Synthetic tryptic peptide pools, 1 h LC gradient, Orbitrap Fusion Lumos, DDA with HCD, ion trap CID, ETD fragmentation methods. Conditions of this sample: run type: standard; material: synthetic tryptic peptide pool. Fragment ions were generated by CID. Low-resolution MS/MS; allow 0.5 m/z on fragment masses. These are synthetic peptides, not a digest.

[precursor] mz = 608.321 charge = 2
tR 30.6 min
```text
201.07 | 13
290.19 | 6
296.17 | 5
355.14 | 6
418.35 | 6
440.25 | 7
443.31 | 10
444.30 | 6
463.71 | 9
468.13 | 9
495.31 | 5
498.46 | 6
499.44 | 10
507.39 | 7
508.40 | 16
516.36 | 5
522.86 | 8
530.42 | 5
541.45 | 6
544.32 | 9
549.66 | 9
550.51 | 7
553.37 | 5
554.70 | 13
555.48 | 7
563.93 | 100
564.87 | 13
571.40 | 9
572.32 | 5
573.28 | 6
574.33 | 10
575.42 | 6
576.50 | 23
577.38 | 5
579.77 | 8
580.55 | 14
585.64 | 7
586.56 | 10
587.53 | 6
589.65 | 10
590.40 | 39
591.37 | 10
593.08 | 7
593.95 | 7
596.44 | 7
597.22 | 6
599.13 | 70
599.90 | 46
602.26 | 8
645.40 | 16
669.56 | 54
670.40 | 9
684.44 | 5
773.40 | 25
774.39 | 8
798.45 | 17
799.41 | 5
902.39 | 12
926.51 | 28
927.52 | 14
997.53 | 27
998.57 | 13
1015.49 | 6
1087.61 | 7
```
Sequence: LSLEGAARGAAEA
How sure: 99%
Elemental formula: C50H86N16O19; Theoretical neutral mass: 1214.6255 Da; Share of listed intensity explained: 50%; Bond coverage: 9 of 12; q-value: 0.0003; Observed mass: 1214.627 Da; Cleavage: one end was not made by the enzyme; Stretches of unproven order: L1-S2, G5-A6, G9-A10
Peak annotations: b(2) or y(2)-H2O (201.07); y(3) (290.19); b(3)-H2O (296.17); b(4) (443.31); b(10)(2+) (463.71); b(11)(2+) or y(11)-H2O(2+) (499.44); y(11)(2+) (508.40); b(6)-H2O (553.37); b(12)(2+) (563.93); b(6) (571.40); y(6) (574.33); prec-H2O(2+) (599.13); y(7) (645.40); y(9) (773.40); y(9)+i (774.39); b(8) (798.45); b(8)+i (799.41); y(10) (902.39); b(10) (926.51); b(10)+i (927.52); b(11) (997.53); b(11)+i (998.57); y(11) (1015.49)